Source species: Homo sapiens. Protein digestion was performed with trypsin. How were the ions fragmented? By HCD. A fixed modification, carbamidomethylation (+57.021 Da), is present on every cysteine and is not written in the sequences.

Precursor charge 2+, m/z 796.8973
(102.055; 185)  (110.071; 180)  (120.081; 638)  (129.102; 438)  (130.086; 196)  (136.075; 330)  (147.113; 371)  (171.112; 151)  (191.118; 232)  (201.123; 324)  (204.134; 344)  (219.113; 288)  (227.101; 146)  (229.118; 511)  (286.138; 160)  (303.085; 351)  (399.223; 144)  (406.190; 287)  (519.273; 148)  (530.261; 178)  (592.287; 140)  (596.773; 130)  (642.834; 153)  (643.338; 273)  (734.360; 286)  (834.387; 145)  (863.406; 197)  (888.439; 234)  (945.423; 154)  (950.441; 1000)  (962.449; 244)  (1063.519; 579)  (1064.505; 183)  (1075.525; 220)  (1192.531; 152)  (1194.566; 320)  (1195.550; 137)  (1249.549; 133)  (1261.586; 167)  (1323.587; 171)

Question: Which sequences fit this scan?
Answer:
- LGVEMLSESQLSDGK - 0.99

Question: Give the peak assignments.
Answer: immonium E at 102.055, y1-H2O at 129.102, y1-NH3 at 130.086, y1 at 147.113, b2 at 171.112, int LS at 201.123, y2 at 204.134, int VE at 229.118, int GVE at 286.138, b4 at 399.223, y4 at 406.190, y5 at 519.273, b5 at 530.261, b6 at 643.338, y7 at 734.360, y8 at 863.406, y9 at 950.441, y10 at 1063.519, y11 at 1194.566, y12 at 1323.587